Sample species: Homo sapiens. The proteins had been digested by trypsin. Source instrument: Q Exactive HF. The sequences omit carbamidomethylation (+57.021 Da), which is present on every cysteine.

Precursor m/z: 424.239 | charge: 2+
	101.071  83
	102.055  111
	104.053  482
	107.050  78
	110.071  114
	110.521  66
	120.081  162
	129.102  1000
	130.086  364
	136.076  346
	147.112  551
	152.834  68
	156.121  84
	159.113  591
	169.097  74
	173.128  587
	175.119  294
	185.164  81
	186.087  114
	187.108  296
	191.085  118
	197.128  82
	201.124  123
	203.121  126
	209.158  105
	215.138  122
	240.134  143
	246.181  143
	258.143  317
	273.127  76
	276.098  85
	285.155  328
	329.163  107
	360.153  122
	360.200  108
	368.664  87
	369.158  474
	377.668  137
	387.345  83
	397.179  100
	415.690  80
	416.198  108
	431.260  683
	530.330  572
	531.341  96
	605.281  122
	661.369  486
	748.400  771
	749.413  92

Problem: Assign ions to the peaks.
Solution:
129.102	y1-H2O
748.400	y7
431.260	y4
159.113	a2
530.330	y5
147.112	y1
661.369	y6
104.053	imm. M
130.086	y1-NH3
285.155	VGQ internal
187.108	b2
246.181	y2
186.087	GQ internal
416.198	MVGQ internal
101.071	imm. Q
169.097	b2-H2O

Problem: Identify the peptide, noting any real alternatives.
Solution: VSMVGQVK (0.99)